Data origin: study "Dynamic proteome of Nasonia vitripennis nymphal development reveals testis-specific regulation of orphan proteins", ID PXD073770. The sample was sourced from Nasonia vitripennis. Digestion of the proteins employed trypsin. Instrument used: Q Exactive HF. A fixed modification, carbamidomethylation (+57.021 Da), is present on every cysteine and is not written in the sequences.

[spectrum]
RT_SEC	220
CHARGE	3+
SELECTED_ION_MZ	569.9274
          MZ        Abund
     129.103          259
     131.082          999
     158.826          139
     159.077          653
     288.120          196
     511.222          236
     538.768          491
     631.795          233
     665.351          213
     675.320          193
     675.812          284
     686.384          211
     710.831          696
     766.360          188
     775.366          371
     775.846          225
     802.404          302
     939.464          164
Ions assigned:
- 665.351: y5
- 802.404: y6 +H
- 939.464: y7 +H
- 538.768: y8(2+) +H
- 631.795: y10(2+) +AD
- 675.320: y11(2+) +S
- 710.831: y12(2+) +A
- 775.366: y13(2+) +E
- 159.077: b2 +SA
- 288.120: b3 +E
- 766.360: y13-H2O(2+)
- 131.082: a2
Matches:
1. SAEASADHHHHQQPR | 0.99
Monoisotopic mass: 1706.7622 Da
Matched intensity: 78%
Bond coverage: 8 of 14
Order not shown by the fragments: S1-A2, A6-D7, H11-R15